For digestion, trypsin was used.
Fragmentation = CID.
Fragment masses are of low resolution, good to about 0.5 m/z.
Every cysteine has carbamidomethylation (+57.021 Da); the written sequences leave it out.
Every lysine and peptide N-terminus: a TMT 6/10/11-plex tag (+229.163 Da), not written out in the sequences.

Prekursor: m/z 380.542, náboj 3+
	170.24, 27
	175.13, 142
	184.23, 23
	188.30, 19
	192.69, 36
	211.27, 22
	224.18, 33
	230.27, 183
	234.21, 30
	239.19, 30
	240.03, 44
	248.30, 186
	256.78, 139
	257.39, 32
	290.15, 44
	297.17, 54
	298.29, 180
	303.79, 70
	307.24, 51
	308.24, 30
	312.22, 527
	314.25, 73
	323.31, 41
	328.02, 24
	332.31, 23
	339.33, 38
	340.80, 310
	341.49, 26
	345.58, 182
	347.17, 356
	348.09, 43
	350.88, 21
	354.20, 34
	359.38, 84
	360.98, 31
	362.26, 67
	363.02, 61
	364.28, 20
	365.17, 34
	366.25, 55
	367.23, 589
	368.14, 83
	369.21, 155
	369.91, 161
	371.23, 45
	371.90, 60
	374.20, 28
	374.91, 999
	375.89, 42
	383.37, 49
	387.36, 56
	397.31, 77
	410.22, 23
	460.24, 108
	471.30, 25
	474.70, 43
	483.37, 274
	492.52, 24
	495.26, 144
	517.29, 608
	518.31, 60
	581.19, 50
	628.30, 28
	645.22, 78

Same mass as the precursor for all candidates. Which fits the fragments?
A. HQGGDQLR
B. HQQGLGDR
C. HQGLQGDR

HQQGLGDR (B). Matched b and y ions per candidate: 10 for A, 17 for B and 12 for C.

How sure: confident
Peak annotations: 374.91: p-H2O³⁺; 517.29: y5; 367.23: b1; 312.22: b3²⁺; 347.17: y3; 340.80: b4²⁺; 483.37: b7²⁺; 248.30: b2²⁺; 495.26: b2; 175.13: y1; 460.24: y4; 368.14: b1 isotope; 518.31: y5 isotope; 290.15: y2